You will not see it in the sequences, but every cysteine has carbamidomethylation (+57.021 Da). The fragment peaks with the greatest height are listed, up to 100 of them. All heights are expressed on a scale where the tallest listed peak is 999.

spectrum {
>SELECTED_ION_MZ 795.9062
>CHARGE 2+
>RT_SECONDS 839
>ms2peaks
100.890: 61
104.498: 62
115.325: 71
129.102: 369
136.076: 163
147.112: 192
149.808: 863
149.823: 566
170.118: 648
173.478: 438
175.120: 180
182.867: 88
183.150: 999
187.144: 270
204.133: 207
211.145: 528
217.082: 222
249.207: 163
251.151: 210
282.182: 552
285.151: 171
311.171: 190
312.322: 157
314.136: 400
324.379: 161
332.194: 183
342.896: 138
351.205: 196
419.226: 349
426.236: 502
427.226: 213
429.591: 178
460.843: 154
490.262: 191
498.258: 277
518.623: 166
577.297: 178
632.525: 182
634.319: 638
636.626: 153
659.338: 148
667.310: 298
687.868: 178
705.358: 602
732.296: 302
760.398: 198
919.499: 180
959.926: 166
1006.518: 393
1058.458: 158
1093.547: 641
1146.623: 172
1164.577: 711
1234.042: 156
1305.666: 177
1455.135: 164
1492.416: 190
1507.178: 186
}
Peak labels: 147.112 y1 +K, 204.133 y2 +G, 332.194 y3 +Q, 419.226 y4 +S, 490.262 y5 +A, 577.297 y6 +S, 634.319 y7 +G, 705.358 y8 +A, 919.499 y9 +K[hydroxyisobutyryl], 1006.518 y10 +S, 1093.547 y11 +S, 1164.577 y12 +A, 687.868 y14^2+ +PL, 217.082 b2 +TD, 314.136 b3 +P, 427.226 b4 +L, 498.258 b5 +A, 129.102 y1-18, 282.182 internal PLA
Best hit: TDPLASSK[hydroxyisobutyryl]AGSASQGK
Probability: 90%
Monoisotopic mass: 1589.7897 Da | Error: +5.1 ppm | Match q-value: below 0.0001 | Organism: Mus musculus | Measured neutral mass: 1589.798 Da | Order not fixed by the main ion series: T1-D2

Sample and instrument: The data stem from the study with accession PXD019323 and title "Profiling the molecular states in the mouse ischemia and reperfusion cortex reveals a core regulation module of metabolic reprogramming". The sample material stems from Mus musculus. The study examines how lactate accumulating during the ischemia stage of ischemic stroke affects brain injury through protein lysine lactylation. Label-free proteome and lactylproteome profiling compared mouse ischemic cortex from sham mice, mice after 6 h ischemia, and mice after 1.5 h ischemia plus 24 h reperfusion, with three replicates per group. enzyme=trypsin. Mass spectrometer: Q Exactive Plus. Fragmentation method: HCD.